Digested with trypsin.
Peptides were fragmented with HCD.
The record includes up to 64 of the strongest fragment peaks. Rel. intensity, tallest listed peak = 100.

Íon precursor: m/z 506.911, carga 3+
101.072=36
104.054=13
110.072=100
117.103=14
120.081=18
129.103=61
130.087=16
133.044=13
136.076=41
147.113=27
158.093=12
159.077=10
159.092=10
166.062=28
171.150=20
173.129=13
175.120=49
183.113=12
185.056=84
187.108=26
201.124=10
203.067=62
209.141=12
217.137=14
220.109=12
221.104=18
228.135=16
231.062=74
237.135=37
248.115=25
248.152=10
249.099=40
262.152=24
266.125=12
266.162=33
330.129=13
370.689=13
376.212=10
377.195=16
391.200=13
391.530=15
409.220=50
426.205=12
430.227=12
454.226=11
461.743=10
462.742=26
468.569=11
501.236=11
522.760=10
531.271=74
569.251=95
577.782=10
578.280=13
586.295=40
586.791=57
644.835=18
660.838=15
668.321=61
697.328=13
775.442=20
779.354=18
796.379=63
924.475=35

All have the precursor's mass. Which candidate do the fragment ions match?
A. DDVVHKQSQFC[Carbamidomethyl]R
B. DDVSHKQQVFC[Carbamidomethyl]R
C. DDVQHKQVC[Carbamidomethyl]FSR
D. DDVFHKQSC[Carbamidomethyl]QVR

The peptide is DDVQHKQVC[Carbamidomethyl]FSR (C). Compare the matched b and y ions: 4 for A, 4 for B, 13 for C and 4 for D.

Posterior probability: 99%
Identified fragments: {"101.072": "immonium Q", "110.072": "immonium H", "120.081": "immonium F", "133.044": "immonium C(cam)", "158.093": "y1-NH3", "175.120": "y1", "203.067": "a2", "228.135": "internal VQ", "231.062": "b2", "262.152": "y2", "266.125": "internal QH", "266.162": "internal HK", "330.129": "b3", "409.220": "y3", "426.205": "b7 2+", "430.227": "y10 3+", "454.226": "y7-NH3 2+", "462.742": "y7 2+", "468.569": "y11 3+", "501.236": "p-NH3 3+", "522.760": "y8-NH3 2+", "531.271": "y8 2+", "569.251": "y4", "586.295": "y9-H2O 2+", "586.791": "y9-NH3 2+", "644.835": "y10 2+", "668.321": "y5", "779.354": "y6-NH3", "796.379": "y6", "924.475": "y7"}